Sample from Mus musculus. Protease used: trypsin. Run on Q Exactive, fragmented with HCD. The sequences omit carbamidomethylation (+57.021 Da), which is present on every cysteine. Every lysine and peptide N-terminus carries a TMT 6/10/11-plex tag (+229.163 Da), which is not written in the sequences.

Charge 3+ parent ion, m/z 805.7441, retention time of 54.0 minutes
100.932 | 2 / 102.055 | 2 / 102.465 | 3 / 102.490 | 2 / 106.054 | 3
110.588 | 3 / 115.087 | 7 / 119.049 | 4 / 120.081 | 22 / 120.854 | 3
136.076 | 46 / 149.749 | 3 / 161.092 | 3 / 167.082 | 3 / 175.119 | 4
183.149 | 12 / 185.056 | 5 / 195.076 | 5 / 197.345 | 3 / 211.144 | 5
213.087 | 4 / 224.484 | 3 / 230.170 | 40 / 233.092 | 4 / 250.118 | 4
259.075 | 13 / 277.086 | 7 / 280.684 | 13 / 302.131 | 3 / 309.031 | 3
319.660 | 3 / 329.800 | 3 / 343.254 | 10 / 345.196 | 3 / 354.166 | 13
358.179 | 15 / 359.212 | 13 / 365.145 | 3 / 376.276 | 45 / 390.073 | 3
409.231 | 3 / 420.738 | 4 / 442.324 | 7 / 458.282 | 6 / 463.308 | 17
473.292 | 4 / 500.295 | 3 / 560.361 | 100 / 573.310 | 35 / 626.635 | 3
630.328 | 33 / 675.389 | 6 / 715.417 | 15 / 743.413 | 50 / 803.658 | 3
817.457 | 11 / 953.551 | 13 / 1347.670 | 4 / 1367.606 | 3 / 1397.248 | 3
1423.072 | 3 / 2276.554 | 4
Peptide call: EVN(+0.98)GLPIM(+15.99)ESNYFDPSK (confidence 99%)
Mods: deamidation on N3 and oxidation on M8
Formula: C102[13C]8H169N21[15N]2O35S
Calculated mass: 2414.2081 Da
Share of listed intensity explained: 76%
Bond coverage: 10 of 16
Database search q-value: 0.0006
From protein: NADH dehydrogenase [ubiquinone] 1 beta subcomplex subunit 11, mitochondrial (Ndufb11, O09111)
Residues: 128-144
Protein's organism: Mus musculus
Order not shown by the fragments: P6-I7, M8-F13
Peak labels: y1 at 376.276, y2 at 463.308, y3 at 560.361, y3^2 at 280.684, y4 at 675.389, b1 at 359.212, b2 at 458.282, b3 at 573.310, b4 at 630.328, b5 at 743.413, b7 at 953.551, a5 at 715.417, LP-28 internal at 183.149, LP internal at 211.144, DP internal at 213.087, M(+15.99)E-18 internal at 259.075, M(+15.99)E internal at 277.086, PIM(+15.99) internal at 358.179, SNY internal at 365.145, E immonium at 102.055, F immonium at 120.081, Y immonium at 136.076, whole tag at 230.170